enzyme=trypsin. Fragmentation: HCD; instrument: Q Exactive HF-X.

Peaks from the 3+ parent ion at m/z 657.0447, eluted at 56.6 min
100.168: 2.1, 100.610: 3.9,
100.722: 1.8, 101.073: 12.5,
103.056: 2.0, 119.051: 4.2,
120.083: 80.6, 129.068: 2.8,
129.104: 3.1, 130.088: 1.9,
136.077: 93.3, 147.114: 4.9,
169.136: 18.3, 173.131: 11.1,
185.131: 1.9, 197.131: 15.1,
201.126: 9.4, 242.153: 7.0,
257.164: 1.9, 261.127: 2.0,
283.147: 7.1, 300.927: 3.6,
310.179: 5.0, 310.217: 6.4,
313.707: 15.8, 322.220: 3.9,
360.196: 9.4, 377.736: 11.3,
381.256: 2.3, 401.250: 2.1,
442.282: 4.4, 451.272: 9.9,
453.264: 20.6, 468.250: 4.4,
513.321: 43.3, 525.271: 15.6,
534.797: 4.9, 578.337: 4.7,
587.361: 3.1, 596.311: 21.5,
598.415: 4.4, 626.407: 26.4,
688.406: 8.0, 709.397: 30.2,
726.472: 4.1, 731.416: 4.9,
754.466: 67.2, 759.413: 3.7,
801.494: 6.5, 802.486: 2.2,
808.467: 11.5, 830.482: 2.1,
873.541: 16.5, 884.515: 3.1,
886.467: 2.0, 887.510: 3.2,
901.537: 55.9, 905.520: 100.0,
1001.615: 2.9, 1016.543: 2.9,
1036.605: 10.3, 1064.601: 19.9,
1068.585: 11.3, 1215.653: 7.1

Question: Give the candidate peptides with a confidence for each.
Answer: {"RATLALQFYPVLAGSAYK": "99%"}

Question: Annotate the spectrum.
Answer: y1 +K (147.114), y2 +Y (310.179), y4 +SA (468.250), y5 +G (525.271), y6 +A (596.311), y7 +L (709.397), y8 +V (808.467), y9 +P (905.520), y9++ (453.264), y10 +Y (1068.585), y10++ (534.797), y11 +F (1215.653), b4 (442.282), b5 +A (513.321), b5++ (257.164), b6 +L (626.407), b6++ (313.707), b7 +Q (754.466), b7++ (377.736), b8 +F (901.537), b8++ (451.272), b9 +Y (1064.601), b16++ (830.482), y1-H2O (129.104), y1-NH3 (130.088), y9-H2O (887.510), b8-NH3 (884.515), a6 (598.415), a7 (726.472), a8 (873.541), a9 (1036.605), internal-AG (129.068), internal-PV-CO (169.136), internal-LA (185.131), internal-PV (197.131), internal-LQ (242.153), internal-YP (261.127), internal-PVL (310.217), internal-YPV (360.196), internal-PVLA (381.256), Imm-Q (101.073), Imm-F (120.083), Imm-Y (136.077)